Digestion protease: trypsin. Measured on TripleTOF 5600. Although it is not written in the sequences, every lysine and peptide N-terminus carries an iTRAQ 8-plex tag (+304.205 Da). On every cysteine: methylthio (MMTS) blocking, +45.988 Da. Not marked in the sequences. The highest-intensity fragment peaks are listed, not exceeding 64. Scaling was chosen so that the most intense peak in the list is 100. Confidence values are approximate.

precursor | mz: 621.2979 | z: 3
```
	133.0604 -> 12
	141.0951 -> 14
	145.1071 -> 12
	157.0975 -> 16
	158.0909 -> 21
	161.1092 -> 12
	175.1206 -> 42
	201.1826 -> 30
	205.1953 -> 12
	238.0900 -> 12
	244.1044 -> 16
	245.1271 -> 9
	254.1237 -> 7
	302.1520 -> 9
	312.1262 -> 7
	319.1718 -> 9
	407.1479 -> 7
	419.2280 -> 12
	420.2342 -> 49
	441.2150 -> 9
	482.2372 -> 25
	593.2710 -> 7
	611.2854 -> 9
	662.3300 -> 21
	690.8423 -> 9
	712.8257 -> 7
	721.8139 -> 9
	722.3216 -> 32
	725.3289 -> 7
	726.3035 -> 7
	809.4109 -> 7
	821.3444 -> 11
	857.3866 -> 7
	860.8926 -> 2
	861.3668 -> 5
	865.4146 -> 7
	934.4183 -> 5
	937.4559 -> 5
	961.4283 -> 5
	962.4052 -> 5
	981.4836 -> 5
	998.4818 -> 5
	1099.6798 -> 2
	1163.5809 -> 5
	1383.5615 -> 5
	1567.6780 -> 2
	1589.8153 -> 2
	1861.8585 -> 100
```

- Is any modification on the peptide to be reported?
  Negative.

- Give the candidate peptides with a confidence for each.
  DQGGFGDRNEYGSR (99%)

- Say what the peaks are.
    158.0909 y1-NH3
  175.1206 y1
  245.1271 y2-NH3
  319.1718 y3
  420.2342 b1
  441.2150 y7^2
  482.2372 y4
  593.2710 y5-H2O
  611.2854 y5
  662.3300 b4
  712.8257 y13-H2O^2
  721.8139 y13^2
  725.3289 y6
  809.4109 b5